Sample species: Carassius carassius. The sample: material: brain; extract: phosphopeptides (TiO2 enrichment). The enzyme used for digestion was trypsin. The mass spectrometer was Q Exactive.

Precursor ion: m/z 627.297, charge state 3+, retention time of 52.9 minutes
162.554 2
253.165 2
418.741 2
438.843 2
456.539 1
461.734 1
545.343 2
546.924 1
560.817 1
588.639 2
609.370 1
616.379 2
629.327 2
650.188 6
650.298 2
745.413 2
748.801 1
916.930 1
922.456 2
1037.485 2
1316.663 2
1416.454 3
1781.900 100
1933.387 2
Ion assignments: 545.343 y4, 616.379 y5 +A, 745.413 y6 +E, 609.370 b5, 253.165 b2-17, 922.456 b8-98, 461.734 b8-98^2, 1037.485 b9-98
Candidates:
1. LRLPEDS(+79.97)EDEALREK (confidence 90%)
Elemental formula: C75H127N22O32P; Matched intensity: 10%; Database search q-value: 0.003; Observed mass: 1878.869 Da